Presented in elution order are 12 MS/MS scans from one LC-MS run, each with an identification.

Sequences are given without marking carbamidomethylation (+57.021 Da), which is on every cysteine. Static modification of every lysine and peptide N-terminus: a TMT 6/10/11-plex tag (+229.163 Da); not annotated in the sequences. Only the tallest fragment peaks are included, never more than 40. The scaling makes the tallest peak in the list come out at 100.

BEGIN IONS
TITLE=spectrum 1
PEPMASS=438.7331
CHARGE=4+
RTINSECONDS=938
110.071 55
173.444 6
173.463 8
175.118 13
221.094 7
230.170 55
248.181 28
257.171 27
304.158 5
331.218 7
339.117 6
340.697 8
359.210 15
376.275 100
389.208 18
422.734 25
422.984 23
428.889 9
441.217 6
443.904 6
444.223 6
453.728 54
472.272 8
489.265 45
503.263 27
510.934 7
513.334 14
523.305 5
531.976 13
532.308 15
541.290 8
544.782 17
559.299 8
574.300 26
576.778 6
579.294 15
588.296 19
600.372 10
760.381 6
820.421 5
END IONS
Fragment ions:
  110.071 imm(H)
  230.170 cleaved tag
  257.171 y2^2+
  331.218 a1
  359.210 b1
  376.275 y1
  389.208 b4^2+
  422.734 precursor-CH4SO^4+
  422.984 precursor-CH4SO^4+ isotope
  453.728 b5^2+
  503.263 b6^2+
  513.334 y2
  576.778 b7^2+
  760.381 b4-NH3
Leading candidate: EFRDEVM(+15.99)SHK
Confidence: 99%
Intensity explained: 58%

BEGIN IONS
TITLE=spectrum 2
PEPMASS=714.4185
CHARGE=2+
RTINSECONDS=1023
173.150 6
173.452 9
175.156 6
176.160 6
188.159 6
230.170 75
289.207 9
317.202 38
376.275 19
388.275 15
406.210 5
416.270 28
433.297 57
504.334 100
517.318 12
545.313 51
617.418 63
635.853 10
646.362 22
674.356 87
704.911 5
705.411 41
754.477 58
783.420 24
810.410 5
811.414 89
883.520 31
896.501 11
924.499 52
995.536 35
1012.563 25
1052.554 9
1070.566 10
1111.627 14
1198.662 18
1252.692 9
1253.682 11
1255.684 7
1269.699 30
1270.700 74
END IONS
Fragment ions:
  230.170 cleaved tag
  289.207 a1
  317.202 b1
  376.275 y1
  388.275 a2
  406.210 b5^2+
  416.270 b2
  433.297 y2
  504.334 y3
  517.318 a3
  545.313 b3
  617.418 y4
  646.362 a4
  674.356 b4
  705.411 precursor-H2O^2+
  754.477 y5
  783.420 a5
  811.414 b5
  883.520 y6
  896.501 a6
  924.499 b6
  995.536 b7
  1012.563 y7
  1052.554 b8
  1111.627 y8
Leading candidate: SVEEHLAGK
Confidence: 99%
Intensity explained: 82%

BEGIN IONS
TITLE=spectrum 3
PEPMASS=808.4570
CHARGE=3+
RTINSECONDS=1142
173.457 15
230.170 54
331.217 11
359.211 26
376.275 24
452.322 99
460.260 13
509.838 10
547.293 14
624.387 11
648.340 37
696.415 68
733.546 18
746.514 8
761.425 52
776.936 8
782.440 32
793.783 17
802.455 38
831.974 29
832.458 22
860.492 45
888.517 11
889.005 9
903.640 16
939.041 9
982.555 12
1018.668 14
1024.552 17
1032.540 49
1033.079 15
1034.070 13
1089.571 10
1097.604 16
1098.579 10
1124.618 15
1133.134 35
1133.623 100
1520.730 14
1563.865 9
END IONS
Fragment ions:
  230.170 cleaved tag
  331.217 a1
  359.211 b1
  376.275 y1
  452.322 y4^2+
  460.260 b2
  509.838 y5^2+
  547.293 b3
  624.387 y7^2+
  648.340 b4
  696.415 y9^2+
  761.425 b5
  782.440 y11^2+
  802.455 precursor-H2O^3+
  831.974 y12^2+
  860.492 b6
  888.517 y13^2+
  903.640 y4
  939.041 y14^2+
  982.555 y15^2+
  1018.668 y5
  1024.552 b16^2+
  1032.540 b8
  1033.079 y16^2+
  1089.571 b9
  1520.730 b13
  1563.865 y11
Leading candidate: ETSTIVGDGSTQDAVKK
Confidence: 99%
Intensity explained: 72%; Taxon: Arabidopsis thaliana

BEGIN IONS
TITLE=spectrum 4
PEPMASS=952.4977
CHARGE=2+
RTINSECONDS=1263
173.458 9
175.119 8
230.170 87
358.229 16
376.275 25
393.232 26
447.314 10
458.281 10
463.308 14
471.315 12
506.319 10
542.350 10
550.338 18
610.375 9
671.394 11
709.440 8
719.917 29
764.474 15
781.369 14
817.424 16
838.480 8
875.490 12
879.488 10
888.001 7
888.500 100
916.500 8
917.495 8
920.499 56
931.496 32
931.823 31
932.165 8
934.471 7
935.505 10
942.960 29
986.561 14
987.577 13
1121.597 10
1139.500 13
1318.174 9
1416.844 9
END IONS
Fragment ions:
  230.170 cleaved tag
  358.229 b1
  376.275 y1
  447.314 y2
  471.315 b2
  542.350 b3
  610.375 y3
  671.394 b4
  709.440 y4
  838.480 y5
  920.499 precursor-CH4SO^2+
Leading candidate: QLAEM(+15.99)M(+15.99)TEVYAK
Confidence: 90%
Intensity explained: 33%

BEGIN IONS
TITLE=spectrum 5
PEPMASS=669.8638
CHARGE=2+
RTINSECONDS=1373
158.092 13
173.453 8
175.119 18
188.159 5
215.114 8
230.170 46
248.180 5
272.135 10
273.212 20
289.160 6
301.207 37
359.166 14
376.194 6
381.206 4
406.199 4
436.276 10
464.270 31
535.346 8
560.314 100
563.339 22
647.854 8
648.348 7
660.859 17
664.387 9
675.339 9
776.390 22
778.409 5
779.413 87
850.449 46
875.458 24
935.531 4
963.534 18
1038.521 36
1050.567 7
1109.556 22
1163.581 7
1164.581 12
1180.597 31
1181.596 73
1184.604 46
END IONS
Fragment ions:
  158.092 y1-NH3
  175.119 y1
  215.114 y2-NH3
  230.170 cleaved tag
  272.135 y3-NH3
  273.212 a1
  289.160 y3
  301.207 b1
  359.166 y4-NH3
  376.194 y4
  436.276 a2
  464.270 b2
  535.346 a3
  560.314 y6
  563.339 b3
  660.859 precursor-H2O^2+
  664.387 b4
  675.339 y7
  776.390 y8
  779.413 b5
  850.449 b6
  875.458 y9
  963.534 b7
  1038.521 y10
  1050.567 b8
Leading candidate: AYVTDALSGGR
Confidence: 99%
Intensity explained: 72%

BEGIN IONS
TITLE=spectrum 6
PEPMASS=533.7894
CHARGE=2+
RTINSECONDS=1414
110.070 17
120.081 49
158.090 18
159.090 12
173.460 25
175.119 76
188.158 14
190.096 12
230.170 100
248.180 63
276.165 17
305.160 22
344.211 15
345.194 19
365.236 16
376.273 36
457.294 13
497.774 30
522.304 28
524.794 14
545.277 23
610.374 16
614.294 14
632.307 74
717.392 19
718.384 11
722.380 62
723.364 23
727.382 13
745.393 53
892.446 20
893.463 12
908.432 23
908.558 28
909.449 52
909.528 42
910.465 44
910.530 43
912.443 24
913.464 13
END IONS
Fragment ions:
  120.081 imm(F)
  158.090 y1-NH3
  175.119 y1
  230.170 cleaved tag
  305.160 y2-NH3
  345.194 b1
  522.304 y4
  545.277 b3
  614.294 b4-H2O
  632.307 b4
  717.392 a5
  722.380 y6
  727.382 b5-H2O
  745.393 b5
  892.446 b6
Leading candidate: DAESLFR
Confidence: 95%
Intensity explained: 49%

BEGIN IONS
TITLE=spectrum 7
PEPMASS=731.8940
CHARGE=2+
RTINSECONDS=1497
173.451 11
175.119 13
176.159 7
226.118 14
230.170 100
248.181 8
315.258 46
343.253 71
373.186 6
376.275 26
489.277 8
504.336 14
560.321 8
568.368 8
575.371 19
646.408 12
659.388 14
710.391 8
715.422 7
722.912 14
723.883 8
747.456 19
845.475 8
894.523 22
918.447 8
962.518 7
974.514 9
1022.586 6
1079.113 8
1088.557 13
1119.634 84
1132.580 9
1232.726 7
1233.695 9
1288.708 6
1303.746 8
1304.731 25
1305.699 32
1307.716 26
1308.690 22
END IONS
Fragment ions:
  175.119 y1
  230.170 cleaved tag
  489.277 y4
  659.388 b4
  845.475 b5
  918.447 y7
  974.514 b6
  1088.557 b7
  1132.580 y9
Leading candidate: TTLNWENVTR
Confidence: 90%
Intensity explained: 24%
Likely interfering peptide: LPQFTAAQK/2 at m/z 731.44, with y1 376.275, y2 504.336, b3 568.368, y3 575.371, y4 646.408, y5 747.456, y6 894.523, y7 1022.586, y8 1119.634

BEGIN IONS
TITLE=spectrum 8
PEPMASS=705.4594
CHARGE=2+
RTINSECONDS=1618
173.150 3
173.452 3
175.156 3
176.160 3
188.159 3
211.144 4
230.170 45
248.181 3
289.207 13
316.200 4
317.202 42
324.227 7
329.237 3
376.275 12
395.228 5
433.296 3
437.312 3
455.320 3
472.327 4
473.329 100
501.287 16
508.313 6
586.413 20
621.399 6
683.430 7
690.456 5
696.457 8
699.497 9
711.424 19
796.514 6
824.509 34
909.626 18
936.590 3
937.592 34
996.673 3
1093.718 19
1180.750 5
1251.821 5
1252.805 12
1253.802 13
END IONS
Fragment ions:
  211.144 int(PL)
  230.170 cleaved tag
  289.207 a1
  317.202 b1
  324.227 int(PLL)
  376.275 y1
  395.228 int(PSPL)
  437.312 int(PLLL)
  455.320 y6^2+
  473.329 y2
  501.287 b3
  508.313 int(PSPLL)
  586.413 y3
  621.399 int(PSPLLL)
  683.430 a5
  696.457 precursor-H2O^2+
  699.497 y4
  711.424 b5
  796.514 a6
  824.509 b6
  909.626 y6
  937.592 b7
  996.673 y7
  1093.718 y8
Leading candidate: SPSPLLLPK
Confidence: 99%
Intensity explained: 86%; Taxon: Arabidopsis thaliana

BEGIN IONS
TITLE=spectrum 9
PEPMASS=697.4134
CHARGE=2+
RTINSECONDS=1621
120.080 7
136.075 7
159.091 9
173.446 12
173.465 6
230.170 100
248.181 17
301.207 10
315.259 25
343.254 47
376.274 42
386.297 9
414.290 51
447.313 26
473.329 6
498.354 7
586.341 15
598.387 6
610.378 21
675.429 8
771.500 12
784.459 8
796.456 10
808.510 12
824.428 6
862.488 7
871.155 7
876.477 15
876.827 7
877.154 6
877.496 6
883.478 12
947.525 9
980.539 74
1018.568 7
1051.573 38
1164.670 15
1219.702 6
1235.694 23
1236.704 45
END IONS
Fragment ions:
  136.075 imm(Y)
  159.091 imm(W)
  230.170 cleaved tag
  315.259 a1
  343.254 b1
  376.274 y1
  386.297 a2
  414.290 b2
  447.313 y2
  598.387 b4
  610.378 y3
  784.459 b5
  796.456 y4
  883.478 y5
  947.525 b6
  980.539 y6
  1018.568 b7
  1051.573 y7
Leading candidate: IAPSWYAK
Confidence: 99%
Intensity explained: 66%

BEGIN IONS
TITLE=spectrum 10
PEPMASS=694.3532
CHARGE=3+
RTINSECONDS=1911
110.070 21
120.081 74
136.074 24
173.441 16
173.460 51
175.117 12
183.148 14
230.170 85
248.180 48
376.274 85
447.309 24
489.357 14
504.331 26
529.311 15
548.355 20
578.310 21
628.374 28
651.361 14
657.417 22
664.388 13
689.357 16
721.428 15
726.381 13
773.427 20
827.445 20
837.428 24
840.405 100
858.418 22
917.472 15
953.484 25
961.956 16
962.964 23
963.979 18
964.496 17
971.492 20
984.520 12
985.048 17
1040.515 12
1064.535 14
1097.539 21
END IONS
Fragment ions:
  120.081 imm(F)
  230.170 cleaved tag
  376.274 y1
  504.331 y2
  578.310 b4
  651.361 y3
  773.427 y5-CH4SO
  837.428 y5
  840.405 b6
  953.484 b7
  1040.515 b8
  1097.539 b9
Leading candidate: FSGGFDISGFGEM(+15.99)QK
Confidence: 99%
Intensity explained: 47%

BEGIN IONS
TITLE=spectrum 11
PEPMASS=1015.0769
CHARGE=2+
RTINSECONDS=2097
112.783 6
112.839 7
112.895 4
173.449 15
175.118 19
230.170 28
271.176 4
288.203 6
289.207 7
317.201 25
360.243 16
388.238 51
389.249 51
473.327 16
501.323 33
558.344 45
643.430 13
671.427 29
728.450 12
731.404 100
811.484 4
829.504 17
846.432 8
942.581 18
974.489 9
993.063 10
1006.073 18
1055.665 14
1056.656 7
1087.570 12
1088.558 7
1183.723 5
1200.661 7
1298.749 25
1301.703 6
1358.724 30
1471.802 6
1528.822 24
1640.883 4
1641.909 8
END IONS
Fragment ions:
  175.118 y1
  230.170 cleaved tag
  271.176 y2-NH3
  288.203 y2
  289.207 a1
  317.201 b1
  360.243 a2
  388.238 b2
  389.249 y3
  473.327 a3
  501.323 b3
  558.344 b4
  643.430 a5
  671.427 b5
  728.450 b6
  731.404 y7
  811.484 b7-H2O
  829.504 b7
  846.432 y8
  942.581 b8
  974.489 y9
  1006.073 precursor-H2O^2+
  1055.665 b9
  1087.570 y10
  1183.723 b10
  1200.661 y11
  1298.749 b11
  1301.703 y12
  1358.724 y13
  1471.802 y14
  1528.822 y15
  1641.909 y16
Leading candidate: SAIGIGTLLQDGLGDTIR
Confidence: 99%
Intensity explained: 92%

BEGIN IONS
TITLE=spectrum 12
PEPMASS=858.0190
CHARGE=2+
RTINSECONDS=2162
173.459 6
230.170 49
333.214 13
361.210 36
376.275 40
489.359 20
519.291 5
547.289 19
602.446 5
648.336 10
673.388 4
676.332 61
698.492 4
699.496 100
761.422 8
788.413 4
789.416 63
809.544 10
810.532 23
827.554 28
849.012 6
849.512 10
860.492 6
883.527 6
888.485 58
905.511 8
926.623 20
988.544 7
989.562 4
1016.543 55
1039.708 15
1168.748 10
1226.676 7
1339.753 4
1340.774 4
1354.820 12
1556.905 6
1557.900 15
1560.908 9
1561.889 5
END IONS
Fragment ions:
  230.170 cleaved tag
  333.214 a1
  361.210 b1
  376.275 y1
  489.359 y2
  519.291 a2
  547.289 b2
  602.446 y3
  648.336 a3
  676.332 b3
  699.496 y4
  761.422 a4
  789.416 b4
  810.532 y5-NH3
  827.554 y5
  849.012 precursor-H2O^2+
  849.512 precursor-NH3^2+
  860.492 a5
  888.485 b5
  926.623 y6
  988.544 a6
  1016.543 b6
  1039.708 y7
  1168.748 y8
  1226.676 b8
  1339.753 b9
  1354.820 y9
Leading candidate: MWELVQPLLK
Confidence: 99%
Intensity explained: 89%; Taxon: Arabidopsis thaliana

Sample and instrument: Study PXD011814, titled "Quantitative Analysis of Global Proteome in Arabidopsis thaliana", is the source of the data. The sample was taken from Arabidopsis thaliana. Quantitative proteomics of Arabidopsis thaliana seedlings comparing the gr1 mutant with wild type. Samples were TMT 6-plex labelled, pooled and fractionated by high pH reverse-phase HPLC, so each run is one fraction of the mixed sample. Sample details: material: seedling. The sample was digested using trypsin. The instrument was Q Exactive, and the fragmentation method was HCD.